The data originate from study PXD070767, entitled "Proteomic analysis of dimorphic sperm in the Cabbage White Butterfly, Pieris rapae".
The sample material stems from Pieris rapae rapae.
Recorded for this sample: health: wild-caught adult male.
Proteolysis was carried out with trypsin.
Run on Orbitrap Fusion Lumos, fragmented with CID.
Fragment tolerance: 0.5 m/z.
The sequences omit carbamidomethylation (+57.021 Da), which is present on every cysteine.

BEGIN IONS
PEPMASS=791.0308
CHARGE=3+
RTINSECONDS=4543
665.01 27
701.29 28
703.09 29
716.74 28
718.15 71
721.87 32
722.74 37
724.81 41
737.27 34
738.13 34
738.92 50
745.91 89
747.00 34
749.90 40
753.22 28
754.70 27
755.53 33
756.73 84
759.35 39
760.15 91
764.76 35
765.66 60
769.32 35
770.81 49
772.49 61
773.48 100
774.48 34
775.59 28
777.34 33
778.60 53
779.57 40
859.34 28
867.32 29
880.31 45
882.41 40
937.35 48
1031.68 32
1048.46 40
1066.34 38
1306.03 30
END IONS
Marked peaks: {"b12^2": 718.15, "y8": 937.35, "y7": 880.31, "y18^2": 1048.46, "y9": 1066.34, "y13^2": 777.34, "b15^2": 859.34}
Match: FKPDDESPLEFEGPEIYACK
P(correct): 0.90
Other contenders: none found
Mods: only the fixed ones
Theoretical neutral mass: 2370.0726 Da
Error: -0.8 ppm